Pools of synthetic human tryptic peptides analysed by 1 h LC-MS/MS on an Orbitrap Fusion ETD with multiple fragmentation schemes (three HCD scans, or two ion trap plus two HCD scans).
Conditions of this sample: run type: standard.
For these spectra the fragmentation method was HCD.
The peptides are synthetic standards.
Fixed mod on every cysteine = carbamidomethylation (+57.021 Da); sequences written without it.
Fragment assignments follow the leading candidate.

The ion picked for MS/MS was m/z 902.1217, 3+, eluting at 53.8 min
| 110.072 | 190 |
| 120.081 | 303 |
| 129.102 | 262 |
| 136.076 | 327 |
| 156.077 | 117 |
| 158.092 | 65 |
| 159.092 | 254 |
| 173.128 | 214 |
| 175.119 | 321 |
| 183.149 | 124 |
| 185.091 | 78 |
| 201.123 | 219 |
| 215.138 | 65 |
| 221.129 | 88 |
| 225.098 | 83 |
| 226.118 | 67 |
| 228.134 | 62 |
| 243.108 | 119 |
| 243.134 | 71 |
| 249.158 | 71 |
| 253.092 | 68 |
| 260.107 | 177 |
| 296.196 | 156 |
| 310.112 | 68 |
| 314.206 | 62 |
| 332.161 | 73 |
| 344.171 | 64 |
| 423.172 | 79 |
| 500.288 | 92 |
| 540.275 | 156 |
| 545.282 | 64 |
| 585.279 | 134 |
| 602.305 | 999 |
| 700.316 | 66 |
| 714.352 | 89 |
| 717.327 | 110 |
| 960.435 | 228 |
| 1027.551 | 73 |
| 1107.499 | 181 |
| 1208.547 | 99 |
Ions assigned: y5 602.31, immonium Y 136.08, y1 175.12, immonium F 120.08, immonium W 159.09, y8 960.44, b2 201.12, a2 173.13, immonium H 110.07, y9 1107.50, b3-H2O 296.20, y5-NH3 585.28, y6 717.33, y10 1208.55, int. DH-CO 225.10, int. PS 185.09, b9 1027.55, int. IE 243.13, int. DHG 310.11, int. DH 253.09, y1-NH3 158.09, int. LT 215.14, y4 545.28, y2-NH3 344.17, b3 314.21, int. NL 228.13
Potential peptides:
1. ISILKDHGYIENLTFGWDGPSWR | 0.90
Elemental formula: C126H182N32O35
Calculated mass: 2703.3445 Da
Cleavages seen: 10 of 22
Precursor neutral mass: 2703.343 Da